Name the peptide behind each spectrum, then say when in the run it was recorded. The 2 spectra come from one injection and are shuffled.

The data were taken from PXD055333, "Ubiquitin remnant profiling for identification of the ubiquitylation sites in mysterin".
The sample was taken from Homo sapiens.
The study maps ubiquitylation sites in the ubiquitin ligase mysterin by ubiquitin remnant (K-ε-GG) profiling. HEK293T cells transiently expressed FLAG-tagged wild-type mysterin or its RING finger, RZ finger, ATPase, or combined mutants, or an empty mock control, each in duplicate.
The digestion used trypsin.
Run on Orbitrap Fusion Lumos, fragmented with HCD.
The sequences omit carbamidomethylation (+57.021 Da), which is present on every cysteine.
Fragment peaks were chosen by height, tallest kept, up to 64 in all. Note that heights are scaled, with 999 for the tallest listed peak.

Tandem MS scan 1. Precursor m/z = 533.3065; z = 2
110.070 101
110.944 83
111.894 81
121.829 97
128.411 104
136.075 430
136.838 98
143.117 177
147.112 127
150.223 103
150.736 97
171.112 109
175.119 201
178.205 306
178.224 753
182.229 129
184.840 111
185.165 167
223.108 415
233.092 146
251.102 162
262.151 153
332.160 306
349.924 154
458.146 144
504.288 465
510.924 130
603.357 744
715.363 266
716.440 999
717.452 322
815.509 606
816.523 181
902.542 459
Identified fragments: 175.119 y1; 262.151 y2; 504.288 y3; 603.357 y4; 716.440 y5; 815.509 y6; 902.542 y7; 251.102 b2; 233.092 b2-18; 332.160 b3-18; 223.108 a2; 136.075 Imm-Y
Putative peptide: YSVIVK(gg)SR
Estimated probability: 99%
RT: 40.5 min

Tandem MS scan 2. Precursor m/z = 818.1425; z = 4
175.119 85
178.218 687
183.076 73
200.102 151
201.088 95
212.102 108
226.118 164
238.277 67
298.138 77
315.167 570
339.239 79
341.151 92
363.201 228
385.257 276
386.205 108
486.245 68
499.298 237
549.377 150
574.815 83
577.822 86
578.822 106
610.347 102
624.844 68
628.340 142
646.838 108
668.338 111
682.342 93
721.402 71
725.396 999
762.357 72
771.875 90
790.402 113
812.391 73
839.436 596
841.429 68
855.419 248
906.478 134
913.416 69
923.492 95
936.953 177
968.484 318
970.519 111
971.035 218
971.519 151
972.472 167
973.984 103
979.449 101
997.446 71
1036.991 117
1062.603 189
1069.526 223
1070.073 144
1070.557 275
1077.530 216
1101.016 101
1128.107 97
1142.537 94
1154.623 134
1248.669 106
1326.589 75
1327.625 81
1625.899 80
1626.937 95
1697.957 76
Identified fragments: 175.119 y1; 385.257 y3; 499.298 y4; 628.340 y5; 725.396 y6; 363.201 y6^2; 839.436 y7; 968.484 y8; 1069.526 y9; 721.402 b7; 906.478 b9; 574.815 b10^2; 855.419 b15^2; 936.953 b16^2; 972.472 b17^2; 1036.991 b18^2; 1101.016 b19^2; 771.875 y13-18^2; 1142.537 b20-18^2; 183.076 AE-18 internal; 201.088 AE internal; 212.102 NP internal
Putative peptide: ALGIHQTGQK(gg)VTDDMYAEQTENPENPLR
Estimated probability: 99%
RT: 66.0 min